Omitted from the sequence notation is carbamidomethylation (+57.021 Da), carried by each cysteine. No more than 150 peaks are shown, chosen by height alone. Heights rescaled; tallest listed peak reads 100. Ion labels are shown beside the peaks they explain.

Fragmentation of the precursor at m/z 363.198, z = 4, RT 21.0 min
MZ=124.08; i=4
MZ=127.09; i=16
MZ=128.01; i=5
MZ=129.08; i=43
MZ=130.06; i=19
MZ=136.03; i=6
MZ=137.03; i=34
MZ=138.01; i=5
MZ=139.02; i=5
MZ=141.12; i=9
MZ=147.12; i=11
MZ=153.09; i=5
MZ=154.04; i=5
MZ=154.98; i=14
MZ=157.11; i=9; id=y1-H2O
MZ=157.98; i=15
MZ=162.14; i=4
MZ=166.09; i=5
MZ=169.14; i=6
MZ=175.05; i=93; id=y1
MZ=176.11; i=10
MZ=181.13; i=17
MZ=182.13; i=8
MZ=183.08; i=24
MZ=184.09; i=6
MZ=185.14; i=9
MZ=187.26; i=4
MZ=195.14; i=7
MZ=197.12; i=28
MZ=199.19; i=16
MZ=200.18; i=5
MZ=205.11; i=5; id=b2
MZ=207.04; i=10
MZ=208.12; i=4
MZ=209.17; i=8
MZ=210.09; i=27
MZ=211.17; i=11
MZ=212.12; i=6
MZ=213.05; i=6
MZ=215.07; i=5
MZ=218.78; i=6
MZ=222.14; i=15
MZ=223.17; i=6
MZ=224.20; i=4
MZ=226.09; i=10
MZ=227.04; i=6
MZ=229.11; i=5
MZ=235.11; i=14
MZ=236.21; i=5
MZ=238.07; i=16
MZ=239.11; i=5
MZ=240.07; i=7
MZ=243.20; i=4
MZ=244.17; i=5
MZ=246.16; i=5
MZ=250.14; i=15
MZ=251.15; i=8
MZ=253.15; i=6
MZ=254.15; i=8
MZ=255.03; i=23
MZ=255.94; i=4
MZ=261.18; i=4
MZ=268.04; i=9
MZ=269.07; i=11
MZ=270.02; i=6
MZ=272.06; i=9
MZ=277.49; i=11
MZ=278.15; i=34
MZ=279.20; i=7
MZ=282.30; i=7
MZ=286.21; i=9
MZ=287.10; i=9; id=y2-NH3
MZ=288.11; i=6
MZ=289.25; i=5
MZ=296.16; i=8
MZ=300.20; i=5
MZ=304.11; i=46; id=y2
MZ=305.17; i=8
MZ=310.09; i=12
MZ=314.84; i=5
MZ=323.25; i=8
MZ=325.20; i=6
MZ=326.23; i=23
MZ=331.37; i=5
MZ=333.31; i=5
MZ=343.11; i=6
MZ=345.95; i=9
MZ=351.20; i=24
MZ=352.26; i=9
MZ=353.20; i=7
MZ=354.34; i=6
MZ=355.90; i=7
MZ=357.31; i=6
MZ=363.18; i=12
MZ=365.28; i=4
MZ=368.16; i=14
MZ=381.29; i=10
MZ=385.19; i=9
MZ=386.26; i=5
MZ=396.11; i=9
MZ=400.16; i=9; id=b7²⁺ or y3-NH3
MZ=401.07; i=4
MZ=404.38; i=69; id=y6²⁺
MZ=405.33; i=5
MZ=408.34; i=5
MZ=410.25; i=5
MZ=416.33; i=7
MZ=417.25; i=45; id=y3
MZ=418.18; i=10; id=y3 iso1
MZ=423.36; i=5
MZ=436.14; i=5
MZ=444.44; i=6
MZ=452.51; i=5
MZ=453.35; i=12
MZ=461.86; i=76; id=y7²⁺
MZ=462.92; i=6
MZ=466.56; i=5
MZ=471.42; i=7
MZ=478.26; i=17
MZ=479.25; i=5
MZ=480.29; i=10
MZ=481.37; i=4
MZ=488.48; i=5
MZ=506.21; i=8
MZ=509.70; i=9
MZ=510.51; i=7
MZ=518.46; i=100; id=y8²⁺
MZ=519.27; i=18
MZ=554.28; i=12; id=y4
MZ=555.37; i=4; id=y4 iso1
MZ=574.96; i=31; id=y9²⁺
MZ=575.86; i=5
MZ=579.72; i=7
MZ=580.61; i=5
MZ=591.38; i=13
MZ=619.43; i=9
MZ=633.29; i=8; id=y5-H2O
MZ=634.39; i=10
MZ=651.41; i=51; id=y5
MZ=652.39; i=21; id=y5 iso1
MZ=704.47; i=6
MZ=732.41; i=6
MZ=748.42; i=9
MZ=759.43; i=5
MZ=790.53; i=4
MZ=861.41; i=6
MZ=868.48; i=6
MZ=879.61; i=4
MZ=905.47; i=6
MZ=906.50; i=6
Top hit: M(+15.99)GPLIN(+0.98)RPHLER (very high)
Modifications: oxidation on M1 and deamidation on N6
Formula: C62H104N20O18S
Monoisotopic mass: 1448.7558 Da
Matched intensity: 33%
Cleavages seen: 10 of 11
From protein: 4-trimethylaminobutyraldehyde dehydrogenase (ALDH9A1, Q29228)
Protein's organism: Sus scrofa
Precursor neutral mass: 1448.763 Da

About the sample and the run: Biological source: Sus scrofa domesticus. Conditions of this sample: strain: Yorkshire; material: seminal plasma extracellular vesicles; extract: ultracentrifugation-isolated vesicles, urea lysis, FASP trypsin digest. Peptides were generated by digestion with trypsin. Spectra were acquired by HCD fragmentation; the instrument was Orbitrap Fusion. Fragment tolerance: 0.5 m/z.